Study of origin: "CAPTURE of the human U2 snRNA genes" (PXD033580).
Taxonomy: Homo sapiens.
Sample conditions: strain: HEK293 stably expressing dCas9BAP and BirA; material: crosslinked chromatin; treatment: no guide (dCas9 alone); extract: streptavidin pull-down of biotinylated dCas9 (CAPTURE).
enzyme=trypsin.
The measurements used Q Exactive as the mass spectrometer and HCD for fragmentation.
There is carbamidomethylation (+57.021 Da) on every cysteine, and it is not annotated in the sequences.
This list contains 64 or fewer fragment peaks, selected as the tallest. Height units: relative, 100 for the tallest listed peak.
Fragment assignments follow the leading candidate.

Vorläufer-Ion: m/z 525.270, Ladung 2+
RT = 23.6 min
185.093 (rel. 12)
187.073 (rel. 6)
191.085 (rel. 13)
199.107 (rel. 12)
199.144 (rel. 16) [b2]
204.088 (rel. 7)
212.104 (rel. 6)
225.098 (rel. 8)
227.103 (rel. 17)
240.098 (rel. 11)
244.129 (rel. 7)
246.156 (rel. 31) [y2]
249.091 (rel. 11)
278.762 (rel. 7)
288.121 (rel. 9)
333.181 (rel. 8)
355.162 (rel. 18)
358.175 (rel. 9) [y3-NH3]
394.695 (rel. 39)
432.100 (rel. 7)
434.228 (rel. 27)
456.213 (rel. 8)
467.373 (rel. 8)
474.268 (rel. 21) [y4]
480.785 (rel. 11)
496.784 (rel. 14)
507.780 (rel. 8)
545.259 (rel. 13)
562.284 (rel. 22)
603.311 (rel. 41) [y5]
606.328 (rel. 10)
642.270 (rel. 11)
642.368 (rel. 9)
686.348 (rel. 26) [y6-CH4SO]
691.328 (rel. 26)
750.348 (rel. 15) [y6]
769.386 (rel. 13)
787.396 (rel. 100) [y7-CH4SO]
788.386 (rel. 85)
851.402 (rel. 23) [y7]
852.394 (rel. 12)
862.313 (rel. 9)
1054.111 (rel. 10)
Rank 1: VVTM[Oxidation]EVEAR
Confidence: 99%
Other candidates: -
Mods: oxidation on M4 | Formula: C43H76N12O16S | Backbone bonds with an ion: 5 of 8 | Source protein: Copine-1 (CPNE1, Q99829) | Residues: 139-147 | Organism: Homo sapiens | Precursor neutral mass: 1048.525 Da